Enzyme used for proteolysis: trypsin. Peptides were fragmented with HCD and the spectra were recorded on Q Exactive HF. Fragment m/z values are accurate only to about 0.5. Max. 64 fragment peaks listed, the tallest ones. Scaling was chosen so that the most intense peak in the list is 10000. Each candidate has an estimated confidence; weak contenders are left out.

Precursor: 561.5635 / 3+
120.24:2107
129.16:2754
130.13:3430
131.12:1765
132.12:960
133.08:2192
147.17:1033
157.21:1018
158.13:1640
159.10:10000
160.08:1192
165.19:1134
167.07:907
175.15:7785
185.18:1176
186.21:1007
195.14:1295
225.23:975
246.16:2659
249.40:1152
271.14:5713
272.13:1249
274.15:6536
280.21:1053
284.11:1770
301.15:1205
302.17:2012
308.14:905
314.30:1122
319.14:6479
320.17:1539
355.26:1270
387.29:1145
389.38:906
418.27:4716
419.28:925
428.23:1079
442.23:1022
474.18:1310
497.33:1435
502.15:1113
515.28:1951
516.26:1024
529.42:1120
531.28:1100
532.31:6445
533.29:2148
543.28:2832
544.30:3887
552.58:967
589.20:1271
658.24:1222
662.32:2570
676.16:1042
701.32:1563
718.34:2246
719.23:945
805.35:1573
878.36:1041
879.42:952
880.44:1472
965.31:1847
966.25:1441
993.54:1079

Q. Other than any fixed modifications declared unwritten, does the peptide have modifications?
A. Yes. Mods: carbamidomethylation on C2 and carbamidomethylation on C8.

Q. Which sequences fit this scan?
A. FC(cam)GHSSEC(cam)WNVGSR, very strong, 99%

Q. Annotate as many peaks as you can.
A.
y1-NH3 158.13
immonium W 159.10
y1 175.15
a2 280.21
y3-H2O 301.15
y3-NH3 302.17
b2 308.14
y3 319.14
y4 418.27
y4+i 419.28
a4 or b8-H2O^2 474.18
b4 502.15
y5-NH3 515.28
y5 532.31
y5+i 533.29
b5 589.20
b6-H2O 658.24
y6-NH3 701.32
y6 718.34
y6+i 719.23
b7 805.35
y7 878.36
b8 965.31
b8+i 966.25